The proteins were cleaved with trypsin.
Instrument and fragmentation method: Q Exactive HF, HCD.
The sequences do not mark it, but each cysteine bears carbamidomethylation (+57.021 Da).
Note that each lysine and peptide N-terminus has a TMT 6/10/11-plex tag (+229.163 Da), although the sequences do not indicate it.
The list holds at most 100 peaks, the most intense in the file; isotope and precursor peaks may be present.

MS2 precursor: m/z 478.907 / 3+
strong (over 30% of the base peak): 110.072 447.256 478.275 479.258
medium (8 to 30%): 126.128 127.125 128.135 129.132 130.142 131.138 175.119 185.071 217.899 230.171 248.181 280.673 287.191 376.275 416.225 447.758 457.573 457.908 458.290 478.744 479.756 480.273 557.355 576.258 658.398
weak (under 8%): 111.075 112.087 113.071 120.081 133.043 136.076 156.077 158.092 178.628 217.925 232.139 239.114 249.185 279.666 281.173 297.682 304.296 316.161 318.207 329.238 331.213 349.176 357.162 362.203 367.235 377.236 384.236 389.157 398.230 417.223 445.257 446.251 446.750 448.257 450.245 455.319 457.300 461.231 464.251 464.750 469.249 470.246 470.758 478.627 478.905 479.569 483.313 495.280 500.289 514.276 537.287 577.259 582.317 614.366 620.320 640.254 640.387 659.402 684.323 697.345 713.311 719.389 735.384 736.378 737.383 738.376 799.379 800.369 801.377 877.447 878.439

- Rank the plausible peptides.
  VEVTHCGTM[+15.9949]R
Conf.: 99%

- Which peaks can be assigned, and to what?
  - immonium H, 110.072
- tag reporter, 131.138
- y1, 175.119
- tag reporter, 129.132
- tag reporter, 127.125
- tag reporter, 130.142
- tag reporter, 126.128
- y5-CH4SO, 576.258
- tag reporter, 128.135
- b4, 658.398
- intact tag, 230.171
- precursor-CH4SO^3, 457.573
- b3, 557.355
- y4-CH4SO, 416.225
- precursor-CH4SO^3 isotope, 457.908
- b2, 458.290
- y1-NH3, 158.092
- y5-CH4SO isotope, 577.259
- b4-H2O, 640.387
- y5, 640.254
- precursor^3, 478.905
- y6-CH4SO^2, 357.162
- b4 isotope, 659.402
- immonium R-NH3, 112.087
- immonium C(cam), 133.043
- b1, 329.238
- b5^2, 398.230
- y6-CH4SO, 713.311
- b6-H2O^2, 469.249
- immonium H isotope, 111.075
- y6^2, 389.157

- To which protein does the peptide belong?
  Protein argonaute-3 (Ago3, F1LUS2), residues 268 to 277 (not unique: other genes encoding it, 1).